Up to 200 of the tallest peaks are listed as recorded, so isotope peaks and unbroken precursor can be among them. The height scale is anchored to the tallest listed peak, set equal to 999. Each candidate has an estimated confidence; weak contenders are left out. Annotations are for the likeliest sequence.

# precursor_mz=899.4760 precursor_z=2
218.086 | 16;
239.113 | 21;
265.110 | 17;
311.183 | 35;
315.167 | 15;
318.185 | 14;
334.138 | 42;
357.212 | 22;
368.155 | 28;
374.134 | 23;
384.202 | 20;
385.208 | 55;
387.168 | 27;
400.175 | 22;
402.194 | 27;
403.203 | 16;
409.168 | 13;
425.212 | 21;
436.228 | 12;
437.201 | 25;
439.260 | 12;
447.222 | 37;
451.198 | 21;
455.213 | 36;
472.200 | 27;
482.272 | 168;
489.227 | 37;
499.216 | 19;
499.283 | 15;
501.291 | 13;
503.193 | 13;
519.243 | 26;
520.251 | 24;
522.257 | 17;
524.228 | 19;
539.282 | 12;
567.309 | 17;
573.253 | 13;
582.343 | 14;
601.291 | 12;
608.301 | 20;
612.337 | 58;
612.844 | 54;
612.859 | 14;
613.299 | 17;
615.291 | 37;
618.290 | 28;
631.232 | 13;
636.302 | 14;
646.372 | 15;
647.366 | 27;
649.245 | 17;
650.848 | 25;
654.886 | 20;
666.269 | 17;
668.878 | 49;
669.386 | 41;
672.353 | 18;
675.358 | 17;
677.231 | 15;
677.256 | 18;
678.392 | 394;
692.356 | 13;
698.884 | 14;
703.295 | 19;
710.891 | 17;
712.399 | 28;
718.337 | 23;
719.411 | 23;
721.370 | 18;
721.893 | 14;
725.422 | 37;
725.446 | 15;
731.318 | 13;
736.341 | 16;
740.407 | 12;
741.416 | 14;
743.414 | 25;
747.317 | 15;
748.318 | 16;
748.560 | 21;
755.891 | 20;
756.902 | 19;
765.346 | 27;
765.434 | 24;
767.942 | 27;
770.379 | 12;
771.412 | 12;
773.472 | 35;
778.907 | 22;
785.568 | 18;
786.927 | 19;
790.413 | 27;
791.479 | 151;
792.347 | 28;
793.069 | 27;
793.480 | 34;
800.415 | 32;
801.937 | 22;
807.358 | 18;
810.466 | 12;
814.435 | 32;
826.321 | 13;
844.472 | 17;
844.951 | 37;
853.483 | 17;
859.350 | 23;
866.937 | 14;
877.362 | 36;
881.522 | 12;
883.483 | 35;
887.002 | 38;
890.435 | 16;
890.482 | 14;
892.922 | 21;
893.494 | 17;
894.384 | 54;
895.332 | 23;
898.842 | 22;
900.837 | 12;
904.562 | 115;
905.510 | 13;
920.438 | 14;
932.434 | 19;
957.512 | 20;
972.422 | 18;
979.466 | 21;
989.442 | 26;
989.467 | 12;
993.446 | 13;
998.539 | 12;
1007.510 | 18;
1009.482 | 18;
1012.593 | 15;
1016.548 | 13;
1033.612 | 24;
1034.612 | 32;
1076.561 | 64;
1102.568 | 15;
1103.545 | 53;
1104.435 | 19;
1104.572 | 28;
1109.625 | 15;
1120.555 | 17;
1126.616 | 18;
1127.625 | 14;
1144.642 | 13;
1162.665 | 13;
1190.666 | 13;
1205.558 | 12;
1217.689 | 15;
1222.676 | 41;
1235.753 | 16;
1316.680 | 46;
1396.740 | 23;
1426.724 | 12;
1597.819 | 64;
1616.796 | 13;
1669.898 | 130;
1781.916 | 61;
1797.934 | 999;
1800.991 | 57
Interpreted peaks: 482.27 (y_4+), 678.39 (y_6+), 791.48 (y_7+), 904.56 (y_8+), 1033.61 (y_9+), 1162.67 (y_10+), 1396.74 (y_12+), 698.88 (y_12++), 755.89 (y_13++), 1597.82 (y_14+), 402.19 (b_4+), 489.23 (b_5+), 636.30 (b_6+), 765.35 (b_7+), 894.38 (b_8+), 1120.56 (b_10+), 1316.68 (b_12+), 773.47 (y_7-H2O+), 1144.64 (y_10-H2O+), 790.41 (y_14-H2O++), 472.20 (b_5-NH3+), 618.29 (b_6-H2O+), 747.32 (b_7-H2O+), 748.32 (b_7-NH3+), 877.36 (b_8-NH3+), 989.44 (b_9-H2O+), 1103.55 (b_10-NH3+), 608.30 (a_6+), 890.48 (prec-H2O++), 1797.93 (prec+), 519.24 (int(FEEI))
Peptide call: TVSNSFEEILPVPTHK - confident, 99%
Modified residues: none | Chemical formula: C81H128N20O26 | Monoisotopic mass: 1796.9309 Da | Matched intensity: 46% | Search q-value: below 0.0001 | Protein match: Acetate kinase (ackA, A5FE24) | Location: 45-60

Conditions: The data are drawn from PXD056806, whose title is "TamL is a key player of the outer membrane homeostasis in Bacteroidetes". The sample derives from Flavobacterium johnsoniae. Outer membrane or OMV proteins digested by FASP with trypsin; nanoLC (C18 Aurora 25 cm, 60 min gradient) on timsTOF Pro with DDA-PASEF. Recorded for this sample: medium: CYE medium. The protein sample was treated with trypsin for digestion. Acquisition instrument: timsTOF Pro.